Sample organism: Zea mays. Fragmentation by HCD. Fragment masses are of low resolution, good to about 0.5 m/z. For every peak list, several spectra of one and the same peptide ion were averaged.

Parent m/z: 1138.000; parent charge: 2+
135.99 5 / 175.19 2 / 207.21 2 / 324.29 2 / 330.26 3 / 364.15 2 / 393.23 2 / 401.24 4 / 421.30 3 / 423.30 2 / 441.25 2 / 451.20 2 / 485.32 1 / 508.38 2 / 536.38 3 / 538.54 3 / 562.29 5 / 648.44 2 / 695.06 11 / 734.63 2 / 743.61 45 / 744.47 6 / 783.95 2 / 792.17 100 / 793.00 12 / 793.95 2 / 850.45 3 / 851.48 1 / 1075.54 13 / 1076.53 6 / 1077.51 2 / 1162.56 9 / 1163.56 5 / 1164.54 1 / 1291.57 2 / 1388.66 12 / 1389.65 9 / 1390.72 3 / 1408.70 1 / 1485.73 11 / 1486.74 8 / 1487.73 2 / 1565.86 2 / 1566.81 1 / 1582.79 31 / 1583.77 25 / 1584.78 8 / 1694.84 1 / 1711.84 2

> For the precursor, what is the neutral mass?
Applying (m/z − 1.00728) × 2 yields 2273.985 Da.

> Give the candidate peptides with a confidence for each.
LTDAYEPPPESPQC[Carbamidomethyl]GAGSNER [confident]

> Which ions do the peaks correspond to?
175.19: y1 | 562.29: y5 | 850.45: y8 | 1075.54: y10 | 538.54: y10++ | 1162.56: y11 | 1388.66: y13 | 695.06: y13++ | 1485.73: y14 | 743.61: y14++ | 1582.79: y15 | 792.17: y15++ | 1711.84: y16 | 330.26: b3 | 1565.86: y15-NH3 | 1408.70: b13-NH3 | 536.38: a5 | 851.48: y8 isotope | 1076.53: y10 isotope | 1163.56: y11 isotope | 1389.65: y13 isotope | 1486.74: y14 isotope | 1566.81: y15-NH3 isotope | 1583.77: y15 isotope

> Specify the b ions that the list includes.
b3.

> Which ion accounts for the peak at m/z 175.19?
That's y1 at m/z 175.19, in other words the last residue (R), charge 1+.

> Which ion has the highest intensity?
The peak at m/z 792.17 is assigned to y15++, which represents the last 15 residues (PPPESPQCGAGSNER), charge 2+.